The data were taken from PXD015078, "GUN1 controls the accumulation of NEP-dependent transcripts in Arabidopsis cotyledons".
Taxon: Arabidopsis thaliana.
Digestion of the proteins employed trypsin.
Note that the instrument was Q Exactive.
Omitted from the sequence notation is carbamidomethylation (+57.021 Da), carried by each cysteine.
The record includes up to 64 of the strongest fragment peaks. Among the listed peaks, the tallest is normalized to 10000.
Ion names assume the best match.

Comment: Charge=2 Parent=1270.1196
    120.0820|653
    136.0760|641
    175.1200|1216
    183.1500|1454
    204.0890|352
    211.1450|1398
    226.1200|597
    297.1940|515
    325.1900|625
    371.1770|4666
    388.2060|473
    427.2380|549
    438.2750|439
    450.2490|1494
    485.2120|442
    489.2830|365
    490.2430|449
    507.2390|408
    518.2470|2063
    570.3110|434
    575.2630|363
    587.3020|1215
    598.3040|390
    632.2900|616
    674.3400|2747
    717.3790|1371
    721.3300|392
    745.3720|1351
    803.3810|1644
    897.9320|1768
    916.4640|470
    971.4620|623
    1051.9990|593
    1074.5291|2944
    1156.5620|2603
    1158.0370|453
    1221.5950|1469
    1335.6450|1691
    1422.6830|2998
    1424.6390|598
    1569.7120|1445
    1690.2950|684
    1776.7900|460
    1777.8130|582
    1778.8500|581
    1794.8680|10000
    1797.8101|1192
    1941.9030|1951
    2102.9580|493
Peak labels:
175.1200: y1 +R
450.2490: y4 +GFA
587.3020: y5 +H
674.3400: y6 +S
803.3810: y7 +E
916.4640: y8 +L
1074.5291: y10 +GT
1221.5950: y11 +F
1335.6450: y12 +N
1422.6830: y13 +S
1794.8680: y16 +PQF
897.9320: y16++
1941.9030: y17 +F
971.4620: y17++
1156.5620: y20++ +PLC
325.1900: b4
438.2750: b5 +L
598.3040: b6 +C
745.3720: b7 +F
1777.8130: y16-NH3
297.1940: a4
570.3110: a6
717.3790: a7
183.1500: internal-IP-CO
211.1450: internal-IP
226.1200: internal-PQ
371.1770: internal-PLC
518.2470: internal-PLCF
721.3300: internal-PQFSNF
120.0820: F immonium
Best hit: GGIPLCFPQFSNFGTLESHGFAR (confident)
Mass error: +5.2 ppm; Cleavages seen: 15 of 22; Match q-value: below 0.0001; Taxon: Arabidopsis thaliana